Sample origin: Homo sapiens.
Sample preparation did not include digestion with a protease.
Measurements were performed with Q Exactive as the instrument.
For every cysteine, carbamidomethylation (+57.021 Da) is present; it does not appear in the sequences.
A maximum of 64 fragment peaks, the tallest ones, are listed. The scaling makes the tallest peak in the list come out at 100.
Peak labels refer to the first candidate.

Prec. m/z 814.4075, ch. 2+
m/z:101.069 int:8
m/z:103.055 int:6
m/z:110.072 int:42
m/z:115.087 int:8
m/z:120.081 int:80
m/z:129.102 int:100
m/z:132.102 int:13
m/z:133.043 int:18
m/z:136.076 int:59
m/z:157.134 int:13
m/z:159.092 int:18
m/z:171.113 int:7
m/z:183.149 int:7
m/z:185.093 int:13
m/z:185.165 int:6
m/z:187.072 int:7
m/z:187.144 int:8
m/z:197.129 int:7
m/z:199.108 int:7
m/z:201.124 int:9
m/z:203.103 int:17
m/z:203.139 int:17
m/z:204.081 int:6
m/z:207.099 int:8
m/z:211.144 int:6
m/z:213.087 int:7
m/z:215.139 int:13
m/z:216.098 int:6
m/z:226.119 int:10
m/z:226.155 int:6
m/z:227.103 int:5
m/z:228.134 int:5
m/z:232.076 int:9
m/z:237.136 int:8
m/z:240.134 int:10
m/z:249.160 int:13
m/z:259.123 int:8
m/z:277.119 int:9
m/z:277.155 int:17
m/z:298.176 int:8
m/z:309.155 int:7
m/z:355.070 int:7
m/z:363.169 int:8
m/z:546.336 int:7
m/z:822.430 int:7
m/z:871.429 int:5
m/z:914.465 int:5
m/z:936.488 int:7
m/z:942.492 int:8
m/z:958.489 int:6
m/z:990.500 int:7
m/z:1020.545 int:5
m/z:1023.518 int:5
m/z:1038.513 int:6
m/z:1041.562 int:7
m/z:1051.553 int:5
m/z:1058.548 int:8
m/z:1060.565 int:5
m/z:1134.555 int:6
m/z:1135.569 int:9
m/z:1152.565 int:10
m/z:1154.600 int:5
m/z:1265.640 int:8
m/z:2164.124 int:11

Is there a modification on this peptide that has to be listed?
No modifications to list.

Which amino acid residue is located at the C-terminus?
Leucine or isoleucine (L/I).

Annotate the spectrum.
immonium F 120.081
immonium Y 136.076
immonium C(cam) 133.043
b2 277.155
y2 203.139
a2 249.160
y1 132.102
b10 1152.565
b11 1265.640
y3 363.169
b5 546.336
b7 822.430
b9 1038.513
b10-18 1134.555

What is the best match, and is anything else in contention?
* YLVGLFEDTNLCAI	99%